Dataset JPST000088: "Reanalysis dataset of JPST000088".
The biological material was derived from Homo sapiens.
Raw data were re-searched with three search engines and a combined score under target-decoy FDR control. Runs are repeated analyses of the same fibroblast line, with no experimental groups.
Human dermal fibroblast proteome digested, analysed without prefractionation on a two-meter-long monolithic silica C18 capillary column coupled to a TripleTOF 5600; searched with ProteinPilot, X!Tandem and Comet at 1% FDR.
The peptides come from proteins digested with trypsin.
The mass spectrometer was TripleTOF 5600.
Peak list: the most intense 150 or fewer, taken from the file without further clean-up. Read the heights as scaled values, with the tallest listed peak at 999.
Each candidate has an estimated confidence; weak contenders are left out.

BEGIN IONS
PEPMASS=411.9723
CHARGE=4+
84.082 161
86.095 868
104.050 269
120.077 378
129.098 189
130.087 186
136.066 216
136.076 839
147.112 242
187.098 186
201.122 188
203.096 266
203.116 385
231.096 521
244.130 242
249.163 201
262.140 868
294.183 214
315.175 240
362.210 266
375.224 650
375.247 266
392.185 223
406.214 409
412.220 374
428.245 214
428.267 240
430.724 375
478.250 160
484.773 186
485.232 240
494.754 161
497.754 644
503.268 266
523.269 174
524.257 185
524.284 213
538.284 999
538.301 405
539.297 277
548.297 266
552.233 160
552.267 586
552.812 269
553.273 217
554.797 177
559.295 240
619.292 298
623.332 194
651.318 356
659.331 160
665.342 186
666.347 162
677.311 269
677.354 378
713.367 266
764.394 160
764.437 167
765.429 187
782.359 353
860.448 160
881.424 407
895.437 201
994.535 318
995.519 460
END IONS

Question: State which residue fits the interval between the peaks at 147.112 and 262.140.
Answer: The interval measures 115.028 and matches aspartate (D), residue mass 115.027.

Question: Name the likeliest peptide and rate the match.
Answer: TEVSNNHVLIYLDK
Assignment confidence: 0.99

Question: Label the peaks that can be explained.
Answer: {"84.082": "immonium K-NH3", "86.095": "immonium L/I", "130.087": "y1-NH3", "136.076": "immonium Y", "147.112": "y1", "231.096": "b2", "244.130": "y2-H2O", "262.140": "y2", "375.224": "y3", "392.185": "internal-YLD", "497.754": "b9++", "538.284": "y4", "881.424": "b8"}